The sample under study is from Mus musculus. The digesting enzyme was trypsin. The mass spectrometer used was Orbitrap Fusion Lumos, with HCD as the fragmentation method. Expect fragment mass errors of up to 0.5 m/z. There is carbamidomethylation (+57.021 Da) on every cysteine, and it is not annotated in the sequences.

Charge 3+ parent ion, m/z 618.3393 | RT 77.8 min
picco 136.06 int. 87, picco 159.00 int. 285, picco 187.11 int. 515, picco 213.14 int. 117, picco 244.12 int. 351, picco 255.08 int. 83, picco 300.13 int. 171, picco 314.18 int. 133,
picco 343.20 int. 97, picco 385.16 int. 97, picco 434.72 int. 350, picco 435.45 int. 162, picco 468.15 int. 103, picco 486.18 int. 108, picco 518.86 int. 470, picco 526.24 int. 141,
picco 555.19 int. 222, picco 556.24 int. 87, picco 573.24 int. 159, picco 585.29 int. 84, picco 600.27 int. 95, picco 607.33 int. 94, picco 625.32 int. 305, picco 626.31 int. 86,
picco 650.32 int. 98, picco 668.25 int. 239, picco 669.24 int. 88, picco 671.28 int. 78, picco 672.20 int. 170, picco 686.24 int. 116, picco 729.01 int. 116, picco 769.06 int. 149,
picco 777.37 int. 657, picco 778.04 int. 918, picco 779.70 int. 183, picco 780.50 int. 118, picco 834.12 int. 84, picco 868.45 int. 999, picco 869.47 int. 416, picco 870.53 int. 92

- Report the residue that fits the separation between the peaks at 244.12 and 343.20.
  The gap equals 99.08 and corresponds to valine (V), which has a residue mass of 99.07.

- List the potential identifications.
  DALPDTATSIPVSNKVPK
ID confidence: 99%

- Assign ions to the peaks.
  a2 159.00, b2 187.11, y2 244.12, b3 300.13, y3 343.20, y8^2 434.72, y15^3 518.86, y13^2 671.28, y14^2 729.01, y15^2 777.37, y16^2 834.12, y8 868.45

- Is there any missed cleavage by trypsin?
  Count: 1. Location: after K15.

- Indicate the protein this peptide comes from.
  SPOC domain-containing protein 1 (Spocd1, B1ASB6), residues 826 to 843.